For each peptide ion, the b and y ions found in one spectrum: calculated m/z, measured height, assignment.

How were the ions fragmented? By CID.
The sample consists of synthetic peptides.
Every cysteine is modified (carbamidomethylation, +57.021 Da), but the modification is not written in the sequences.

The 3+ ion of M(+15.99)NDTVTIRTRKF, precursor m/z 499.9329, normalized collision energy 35
166.0863 3 y1
262.0856 7 b2
276.1686 1 y4 2+
294.1812 1 y2
354.2192 2 y5 2+
377.1125 7 b3
410.7612 5 y6 2+
450.2823 4 y3
461.2851 38 y7 2+
474.2344 3 b8 2+
510.8193 29 y8 2+
551.3300 1 y4
561.3431 86 y9 2+
577.2286 1 b5
618.8566 100 y10 2+
675.8781 29 y11 2+
678.2763 1 b6
707.4311 1 y5
791.3604 1 b7
820.5152 1 y6
921.5629 1 y7
947.4615 1 b8
1204.6102 1 b10

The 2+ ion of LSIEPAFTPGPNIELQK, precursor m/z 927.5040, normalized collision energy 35
275.1714 1 y2
314.2074 1 b3
388.2554 1 y3
443.2500 6 b4
449.7533 1 y8 2+
498.2797 2 y9 2+
517.2980 4 y4
540.3028 2 b5
548.8035 1 y10 2+
611.3399 3 b6
622.3377 1 y11 2+
630.3821 1 y5
657.8563 1 y12 2+
706.3826 54 y13 2+
744.4250 1 y6
758.4083 14 b7
770.9039 9 y14 2+
827.4460 4 y15 2+
841.4778 21 y7
859.4560 29 b8
870.9620 1 y16 2+
898.4993 5 y8
956.5088 1 b9
995.5520 100 y9
1013.5302 2 b10
1096.5997 41 y10
1110.5830 1 b11
1224.6259 1 b12
1243.6681 11 y11
1314.7052 2 y12
1337.7100 3 b13
1411.7579 37 y13
1466.7526 2 b14
1540.8005 1 y14
1579.8367 2 b15
1653.8846 1 y15
1707.8953 2 b16

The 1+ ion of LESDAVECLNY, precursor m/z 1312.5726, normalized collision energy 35
409.2082 2 y3
445.1929 2 b4
516.2300 6 b5
569.2388 14 y4
615.2985 12 b6
698.2814 30 y5
744.3410 29 b7
797.3498 18 y6
868.3869 15 y7
904.3717 42 b8
983.4139 6 y8
1017.4557 86 b9
1070.4459 21 y9
1131.4987 100 b10
1199.4885 1 y10

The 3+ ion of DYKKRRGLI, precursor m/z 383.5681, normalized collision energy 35
132.1019 3 y1
245.1860 1 y2
268.1474 1 b4 2+
279.0975 4 b2
302.2074 6 y3
307.7085 54 y5 2+
371.7560 62 y6 2+
407.1925 1 b3
424.2485 3 b6 2+
435.8034 100 y7 2+
452.7592 7 b7 2+
458.3085 4 y4
509.3012 18 b8 2+
517.3351 27 y8 2+
535.2875 2 b4
614.4097 1 y5
691.3886 1 b5
742.5046 1 y6
847.4897 1 b6
904.5112 1 b7

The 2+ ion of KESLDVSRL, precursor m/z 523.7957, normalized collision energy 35
229.6341 1 b4 2+
258.1448 11 b2
287.1476 1 b5 2+
288.2030 3 y2
295.1689 1 y5 2+
345.1768 4 b3
351.7109 1 y6 2+
375.2350 17 y3
380.1978 1 b7 2+
395.2269 3 y7 2+
458.2484 55 b8 2+
458.2609 55 b4
459.7482 4 y8 2+
474.3035 63 y4
573.2878 30 b5
589.3304 42 y5
672.3563 6 b6
702.4145 17 y6
759.3883 2 b7
789.4465 100 y7
915.4894 3 b8
918.4891 90 y8